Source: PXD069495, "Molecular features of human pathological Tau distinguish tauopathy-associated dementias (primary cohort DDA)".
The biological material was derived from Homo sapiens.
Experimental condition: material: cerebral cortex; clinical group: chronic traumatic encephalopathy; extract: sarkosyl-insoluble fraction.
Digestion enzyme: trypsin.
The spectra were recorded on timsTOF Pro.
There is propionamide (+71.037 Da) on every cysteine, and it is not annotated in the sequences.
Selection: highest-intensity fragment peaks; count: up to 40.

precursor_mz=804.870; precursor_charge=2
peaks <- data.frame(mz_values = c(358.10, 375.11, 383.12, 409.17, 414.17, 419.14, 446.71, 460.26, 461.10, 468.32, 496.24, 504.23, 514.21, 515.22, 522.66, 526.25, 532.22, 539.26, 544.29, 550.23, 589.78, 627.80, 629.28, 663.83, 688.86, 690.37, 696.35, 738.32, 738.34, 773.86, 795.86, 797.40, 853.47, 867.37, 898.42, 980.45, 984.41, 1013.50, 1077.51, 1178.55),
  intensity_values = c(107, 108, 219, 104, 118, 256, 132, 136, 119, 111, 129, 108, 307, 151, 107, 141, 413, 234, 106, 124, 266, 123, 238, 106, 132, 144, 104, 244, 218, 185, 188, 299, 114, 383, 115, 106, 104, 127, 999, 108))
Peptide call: ISDDTPLEMM[Oxidation]TSPR
Match probability: 0.55
Other candidates: ISDDTPLEM[Oxidation]MTSPR, probability 0.35
From protein: BCAS3 microtubule associated cell migration factor (BCAS3, Q9H6U6) | Position in protein: 638-651 | Taxon: Homo sapiens | Precursor neutral mass: 1607.725 Da
Fragment annotation (first sequence): int SDDT (419.14), a5 (504.23), b5-H2O (514.21), b5 (532.22), y9^2 (539.26), y10^2 (589.78), b6 (629.28), y6 (738.34), prec-H2O^2 (795.86), y7 (867.37), y8 (980.45), y9 (1077.51), y10 (1178.55)